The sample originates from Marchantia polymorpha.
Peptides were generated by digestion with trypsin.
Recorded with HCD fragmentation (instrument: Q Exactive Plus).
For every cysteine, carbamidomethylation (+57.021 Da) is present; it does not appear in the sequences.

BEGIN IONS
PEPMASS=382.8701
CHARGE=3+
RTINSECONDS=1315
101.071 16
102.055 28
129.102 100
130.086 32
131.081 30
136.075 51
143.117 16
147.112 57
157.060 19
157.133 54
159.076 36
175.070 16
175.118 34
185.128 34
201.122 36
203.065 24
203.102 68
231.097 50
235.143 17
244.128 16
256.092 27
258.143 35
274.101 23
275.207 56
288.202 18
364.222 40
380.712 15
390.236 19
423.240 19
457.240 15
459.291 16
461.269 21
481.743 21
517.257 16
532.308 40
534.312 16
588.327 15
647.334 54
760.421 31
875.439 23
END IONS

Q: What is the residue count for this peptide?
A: 11 residues.

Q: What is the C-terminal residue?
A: K (lysine).

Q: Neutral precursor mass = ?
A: The calculation (m/z − 1.00728) × 3 returns 1145.588 Da.

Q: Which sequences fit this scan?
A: {"IASN[Deamidated]LDAADKK": "98%"}

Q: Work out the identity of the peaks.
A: 129.102 (y1-H2O); 147.112 (y1); 275.207 (y2); 157.133 (a2); 647.334 (y6); 532.308 (y5); 159.076 (internal AS); 258.143 (y5-NH3^2); 185.128 (b2); 130.086 (y1-NH3); 760.421 (y7); 131.081 (internal AS-CO); 256.092 (internal ASN[Deamidated]-H2O); 203.065 (internal SN[Deamidated]); 274.101 (internal ASN[Deamidated]); 875.439 (y8); 461.269 (y4); 481.743 (y9^2); 390.236 (y3); 175.070 (internal SN[Deamidated]-CO); 244.128 (internal DK); 517.257 (y10^2); 380.712 (y7^2)

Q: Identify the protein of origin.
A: Uncharacterized protein (AXG93_3506s1130, A0A176VKF2), residues 564 to 574.

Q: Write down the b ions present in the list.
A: b2.